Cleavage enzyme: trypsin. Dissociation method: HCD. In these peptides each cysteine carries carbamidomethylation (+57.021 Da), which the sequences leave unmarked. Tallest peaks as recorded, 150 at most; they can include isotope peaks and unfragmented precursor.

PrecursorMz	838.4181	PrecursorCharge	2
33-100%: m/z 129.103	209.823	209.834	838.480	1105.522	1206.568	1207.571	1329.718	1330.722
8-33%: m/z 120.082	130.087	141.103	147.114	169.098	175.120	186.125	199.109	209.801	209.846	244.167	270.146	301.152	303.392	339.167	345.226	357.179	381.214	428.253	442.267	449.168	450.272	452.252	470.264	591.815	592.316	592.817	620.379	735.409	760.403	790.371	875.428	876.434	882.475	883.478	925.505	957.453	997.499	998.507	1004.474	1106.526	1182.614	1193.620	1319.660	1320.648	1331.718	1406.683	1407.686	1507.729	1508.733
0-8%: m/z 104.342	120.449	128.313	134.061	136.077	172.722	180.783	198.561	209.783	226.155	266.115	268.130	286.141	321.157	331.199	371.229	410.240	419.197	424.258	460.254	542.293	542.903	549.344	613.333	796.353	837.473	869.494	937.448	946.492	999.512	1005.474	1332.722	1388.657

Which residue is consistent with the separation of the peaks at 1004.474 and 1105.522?
Observed 101.048, residue mass 101.048, matched to threonine (T).

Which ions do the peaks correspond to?
mz,ion
147.114,y1 +K
244.167,y2 +P
331.199,y3 +S
428.253,y4 +P
542.293,y5 +N
613.333,y6 +A
760.403,y7 +F
875.428,y8 +D
1004.474,y9 +E
1105.522,y10 +T
1206.568,y11 +T
1319.660,y12 +L
1406.683,y13 +S
1507.729,y14 +T
169.098,b2 +AP
270.146,b3 +T
357.179,b4 +S
470.264,b5 +L
129.103,y1-H2O
130.087,y1-NH3
226.155,y2-H2O
410.240,y4-H2O
339.167,b4-H2O
452.252,b5-H2O
141.103,a2
442.267,a5
268.130,int(PTS-H2O)
286.141,int(PTS)
120.082,imm. F
876.434,y8 13C
1005.474,y9 13C
1106.526,y10 13C
1207.571,y11 13C
1407.686,y13 13C
1508.733,y14 13C

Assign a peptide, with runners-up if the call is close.
APTSLTTEDFANPSPK (confidence 99%)

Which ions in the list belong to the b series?
b2, b3, b4 and b5.